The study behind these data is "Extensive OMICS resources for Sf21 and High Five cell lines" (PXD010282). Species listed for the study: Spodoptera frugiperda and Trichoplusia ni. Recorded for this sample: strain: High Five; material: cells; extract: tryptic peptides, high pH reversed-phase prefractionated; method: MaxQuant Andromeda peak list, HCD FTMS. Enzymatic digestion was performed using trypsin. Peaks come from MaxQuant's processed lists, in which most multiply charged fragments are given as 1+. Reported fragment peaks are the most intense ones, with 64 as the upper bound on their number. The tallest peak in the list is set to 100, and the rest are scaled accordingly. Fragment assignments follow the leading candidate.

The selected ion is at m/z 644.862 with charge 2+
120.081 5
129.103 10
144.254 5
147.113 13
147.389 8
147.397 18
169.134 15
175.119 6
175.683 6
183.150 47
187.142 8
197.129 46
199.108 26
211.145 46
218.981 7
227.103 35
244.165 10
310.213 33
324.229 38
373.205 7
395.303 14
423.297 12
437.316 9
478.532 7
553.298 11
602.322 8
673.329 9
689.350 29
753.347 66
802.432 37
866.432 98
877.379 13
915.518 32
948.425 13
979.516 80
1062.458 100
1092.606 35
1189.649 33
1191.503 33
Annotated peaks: y1-H2O at 129.103; y1 at 147.113; a2 at 169.134; internal PL-CO at 183.150; b2 at 197.129; internal PL at 211.145; b3 at 310.213; internal PLI at 324.229; a4 at 395.303; b4 at 423.297; internal PLII at 437.316; y7-CH4SO at 689.350; y7 at 753.347; y8-CH4SO at 802.432; y8 at 866.432; y9-CH4SO at 915.518; y9 at 979.516; y10 at 1092.606; y11 at 1189.649
Sequences that fit:
  VPLIISTGM(ox)VDK (confidence 99%)
Modified residues: oxidation on M9; Formula: C57H101N13O18S; Calculated mass: 1287.7108 Da; Share of listed intensity explained: 67%; Neutral mass: 1287.709 Da; Residues whose order the peaks leave open: S6-D11